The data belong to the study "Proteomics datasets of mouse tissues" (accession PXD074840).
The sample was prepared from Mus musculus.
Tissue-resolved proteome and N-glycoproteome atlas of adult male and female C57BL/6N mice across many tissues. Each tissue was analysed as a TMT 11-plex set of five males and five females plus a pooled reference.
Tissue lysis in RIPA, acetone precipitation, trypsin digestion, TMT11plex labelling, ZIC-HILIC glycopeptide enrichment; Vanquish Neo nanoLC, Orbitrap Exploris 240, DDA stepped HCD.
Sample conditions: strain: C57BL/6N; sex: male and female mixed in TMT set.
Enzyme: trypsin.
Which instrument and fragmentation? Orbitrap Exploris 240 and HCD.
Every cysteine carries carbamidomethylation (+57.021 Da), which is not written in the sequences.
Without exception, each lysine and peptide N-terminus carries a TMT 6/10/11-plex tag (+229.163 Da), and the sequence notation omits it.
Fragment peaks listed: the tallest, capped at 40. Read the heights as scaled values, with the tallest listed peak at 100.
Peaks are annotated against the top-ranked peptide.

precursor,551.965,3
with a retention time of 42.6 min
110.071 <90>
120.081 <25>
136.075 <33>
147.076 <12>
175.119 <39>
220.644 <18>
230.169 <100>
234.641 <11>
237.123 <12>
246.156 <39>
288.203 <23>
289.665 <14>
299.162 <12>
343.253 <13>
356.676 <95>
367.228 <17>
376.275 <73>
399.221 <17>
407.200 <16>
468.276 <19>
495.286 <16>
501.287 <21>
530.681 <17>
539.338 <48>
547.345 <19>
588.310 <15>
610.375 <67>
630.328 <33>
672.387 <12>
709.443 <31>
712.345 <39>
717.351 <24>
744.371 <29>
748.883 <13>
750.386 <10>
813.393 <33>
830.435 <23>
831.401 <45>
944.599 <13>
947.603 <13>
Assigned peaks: Imm-H (110.071), Imm-F (120.081), Imm-Y (136.075), whole tag (230.169), y1 (376.275), b5-H2O++ (399.221), y2 (539.338), b3 (547.345), y3 (610.375)
Candidate: AVFHMDNAYK
Confidence: probable, 90%
Chemical formula: C70[13C]8H118N16[15N]2O19S
Share of listed intensity explained: 39%
Cleavages seen: 4 of 9
Protein: Xanthine dehydrogenase/oxidase (Xdh, Q00519)
Position in protein: 884-893